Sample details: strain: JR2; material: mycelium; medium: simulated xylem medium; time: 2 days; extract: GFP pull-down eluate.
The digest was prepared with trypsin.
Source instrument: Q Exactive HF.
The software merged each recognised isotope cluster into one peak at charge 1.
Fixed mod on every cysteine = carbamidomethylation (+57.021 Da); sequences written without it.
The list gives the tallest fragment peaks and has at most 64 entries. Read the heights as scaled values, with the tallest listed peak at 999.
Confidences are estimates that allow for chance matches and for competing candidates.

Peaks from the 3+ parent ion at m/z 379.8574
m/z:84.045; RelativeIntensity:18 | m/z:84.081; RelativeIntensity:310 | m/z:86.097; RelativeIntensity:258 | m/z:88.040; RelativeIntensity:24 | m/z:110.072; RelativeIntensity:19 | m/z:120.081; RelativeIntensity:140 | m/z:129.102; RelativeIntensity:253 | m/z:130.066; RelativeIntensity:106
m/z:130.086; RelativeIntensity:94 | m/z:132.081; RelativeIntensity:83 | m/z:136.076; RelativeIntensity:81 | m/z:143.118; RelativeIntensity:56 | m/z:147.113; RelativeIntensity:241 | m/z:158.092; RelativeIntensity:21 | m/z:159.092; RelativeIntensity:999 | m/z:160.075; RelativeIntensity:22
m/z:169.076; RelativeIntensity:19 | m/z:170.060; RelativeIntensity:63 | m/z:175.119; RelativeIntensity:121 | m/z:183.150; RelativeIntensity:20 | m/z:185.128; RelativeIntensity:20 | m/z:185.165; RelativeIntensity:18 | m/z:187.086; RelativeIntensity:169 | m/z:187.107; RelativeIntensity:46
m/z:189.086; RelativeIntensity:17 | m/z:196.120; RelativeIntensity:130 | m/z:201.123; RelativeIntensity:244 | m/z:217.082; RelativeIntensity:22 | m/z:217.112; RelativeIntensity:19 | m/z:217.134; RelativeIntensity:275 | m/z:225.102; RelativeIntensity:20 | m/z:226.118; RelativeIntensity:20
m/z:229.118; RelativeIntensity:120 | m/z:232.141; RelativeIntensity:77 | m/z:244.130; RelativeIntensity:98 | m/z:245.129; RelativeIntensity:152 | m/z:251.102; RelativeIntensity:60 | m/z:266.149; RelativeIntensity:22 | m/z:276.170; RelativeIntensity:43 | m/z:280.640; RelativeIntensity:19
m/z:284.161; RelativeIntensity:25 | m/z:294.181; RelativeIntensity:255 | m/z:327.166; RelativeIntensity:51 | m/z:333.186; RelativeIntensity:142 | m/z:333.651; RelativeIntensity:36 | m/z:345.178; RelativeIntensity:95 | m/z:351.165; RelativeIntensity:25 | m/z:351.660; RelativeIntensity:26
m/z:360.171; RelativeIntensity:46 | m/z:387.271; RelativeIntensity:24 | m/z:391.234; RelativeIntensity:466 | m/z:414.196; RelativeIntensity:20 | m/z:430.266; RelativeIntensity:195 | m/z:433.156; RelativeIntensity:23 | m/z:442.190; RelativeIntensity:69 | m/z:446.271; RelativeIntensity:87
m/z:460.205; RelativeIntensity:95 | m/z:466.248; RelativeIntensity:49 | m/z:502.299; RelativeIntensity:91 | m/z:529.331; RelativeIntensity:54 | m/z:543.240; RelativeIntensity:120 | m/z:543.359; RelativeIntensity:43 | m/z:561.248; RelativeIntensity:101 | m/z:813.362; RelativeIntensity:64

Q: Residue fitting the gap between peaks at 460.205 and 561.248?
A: For a gap of 101.043, the match is threonine (T), with residue mass 101.048.

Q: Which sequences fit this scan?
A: KDTDTWPFK
Probability correct: 99%

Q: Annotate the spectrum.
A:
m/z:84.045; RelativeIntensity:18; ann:unassigned | m/z:84.081; RelativeIntensity:310; ann:K-NH3 immonium | m/z:86.097; RelativeIntensity:258; ann:unassigned | m/z:88.040; RelativeIntensity:24; ann:D immonium | m/z:110.072; RelativeIntensity:19; ann:unassigned | m/z:120.081; RelativeIntensity:140; ann:F immonium | m/z:129.102; RelativeIntensity:253; ann:y_1-H2O | m/z:130.066; RelativeIntensity:106; ann:unassigned
m/z:130.086; RelativeIntensity:94; ann:y_1-NH3 | m/z:132.081; RelativeIntensity:83; ann:unassigned | m/z:136.076; RelativeIntensity:81; ann:unassigned | m/z:143.118; RelativeIntensity:56; ann:unassigned | m/z:147.113; RelativeIntensity:241; ann:y_1 | m/z:158.092; RelativeIntensity:21; ann:unassigned | m/z:159.092; RelativeIntensity:999; ann:W immonium | m/z:160.075; RelativeIntensity:22; ann:unassigned
m/z:169.076; RelativeIntensity:19; ann:unassigned | m/z:170.060; RelativeIntensity:63; ann:unassigned | m/z:175.119; RelativeIntensity:121; ann:unassigned | m/z:183.150; RelativeIntensity:20; ann:unassigned | m/z:185.128; RelativeIntensity:20; ann:unassigned | m/z:185.165; RelativeIntensity:18; ann:unassigned | m/z:187.086; RelativeIntensity:169; ann:unassigned | m/z:187.107; RelativeIntensity:46; ann:unassigned
m/z:189.086; RelativeIntensity:17; ann:int(DT-CO) | m/z:196.120; RelativeIntensity:130; ann:y_3^2 | m/z:201.123; RelativeIntensity:244; ann:unassigned | m/z:217.082; RelativeIntensity:22; ann:int(DT) | m/z:217.112; RelativeIntensity:19; ann:unassigned | m/z:217.134; RelativeIntensity:275; ann:int(PF-CO) | m/z:225.102; RelativeIntensity:20; ann:unassigned | m/z:226.118; RelativeIntensity:20; ann:b_2-H2O
m/z:229.118; RelativeIntensity:120; ann:unassigned | m/z:232.141; RelativeIntensity:77; ann:unassigned | m/z:244.130; RelativeIntensity:98; ann:b_2 | m/z:245.129; RelativeIntensity:152; ann:int(PF) | m/z:251.102; RelativeIntensity:60; ann:unassigned | m/z:266.149; RelativeIntensity:22; ann:unassigned | m/z:276.170; RelativeIntensity:43; ann:y_2-H2O | m/z:280.640; RelativeIntensity:19; ann:unassigned
m/z:284.161; RelativeIntensity:25; ann:unassigned | m/z:294.181; RelativeIntensity:255; ann:y_2 | m/z:327.166; RelativeIntensity:51; ann:b_3-H2O | m/z:333.186; RelativeIntensity:142; ann:unassigned | m/z:333.651; RelativeIntensity:36; ann:unassigned | m/z:345.178; RelativeIntensity:95; ann:b_3 | m/z:351.165; RelativeIntensity:25; ann:unassigned | m/z:351.660; RelativeIntensity:26; ann:unassigned
m/z:360.171; RelativeIntensity:46; ann:unassigned | m/z:387.271; RelativeIntensity:24; ann:unassigned | m/z:391.234; RelativeIntensity:466; ann:y_3 | m/z:414.196; RelativeIntensity:20; ann:unassigned | m/z:430.266; RelativeIntensity:195; ann:unassigned | m/z:433.156; RelativeIntensity:23; ann:int(DTDT) | m/z:442.190; RelativeIntensity:69; ann:b_4-H2O | m/z:446.271; RelativeIntensity:87; ann:unassigned
m/z:460.205; RelativeIntensity:95; ann:b_4 | m/z:466.248; RelativeIntensity:49; ann:unassigned | m/z:502.299; RelativeIntensity:91; ann:unassigned | m/z:529.331; RelativeIntensity:54; ann:unassigned | m/z:543.240; RelativeIntensity:120; ann:b_5-H2O | m/z:543.359; RelativeIntensity:43; ann:unassigned | m/z:561.248; RelativeIntensity:101; ann:b_5 | m/z:813.362; RelativeIntensity:64; ann:unassigned

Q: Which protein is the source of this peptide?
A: non-chaperonin molecular chaperone ATPase (VDGE_30176, A0A444RR53), residues 88 to 96 (shared; other genes: 1).

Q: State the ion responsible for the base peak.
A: The identity of the m/z 159.092 peak is W immonium: the immonium ion of tryptophan.

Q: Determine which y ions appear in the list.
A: y1, y2 and y3.